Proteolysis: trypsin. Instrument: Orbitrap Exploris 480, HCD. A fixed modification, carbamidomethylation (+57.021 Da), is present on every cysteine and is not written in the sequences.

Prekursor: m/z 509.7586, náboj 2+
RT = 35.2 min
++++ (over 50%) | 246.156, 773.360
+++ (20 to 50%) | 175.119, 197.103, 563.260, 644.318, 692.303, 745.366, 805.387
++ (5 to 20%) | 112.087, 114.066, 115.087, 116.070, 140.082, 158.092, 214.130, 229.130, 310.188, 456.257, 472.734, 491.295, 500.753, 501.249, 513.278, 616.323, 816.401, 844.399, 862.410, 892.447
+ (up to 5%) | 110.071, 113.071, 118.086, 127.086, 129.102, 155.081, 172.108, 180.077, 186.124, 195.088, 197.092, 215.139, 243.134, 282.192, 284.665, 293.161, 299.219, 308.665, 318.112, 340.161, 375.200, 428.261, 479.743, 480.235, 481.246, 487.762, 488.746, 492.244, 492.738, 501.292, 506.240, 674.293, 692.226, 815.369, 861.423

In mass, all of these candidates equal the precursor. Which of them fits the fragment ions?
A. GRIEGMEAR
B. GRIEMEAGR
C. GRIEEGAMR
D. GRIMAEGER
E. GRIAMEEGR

Choice A (GRIEGMEAR). Tally of matched b and y ions: 14 for A, 8 for B, 8 for C, 6 for D and 6 for E.

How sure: near certain, 99%
Peak labels: R-NH3 immonium (112.09), y1-NH3+ (158.09), y1+ (175.12), b2-NH3+ (197.10), b2+ (214.13), int. IE-CO (215.14), y2-NH3+ (229.13), int. IE (243.13), y2+ (246.16), a3+ (299.22), b3-NH3+ (310.19), int. EGM (318.11), y3+ (375.20), a4+ (428.26), b4+ (456.26), y8-NH3++ (472.73), y8++ (481.25), prec-H2O++ (500.75), prec-NH3++ (501.25), y4+ (506.24), b5+ (513.28), y5+ (563.26), a6+ (616.32), b6+ (644.32), y6-H2O+ (674.29), y6+ (692.30), a7+ (745.37), b7+ (773.36), y7+ (805.39), a8+ (816.40), b8+ (844.40)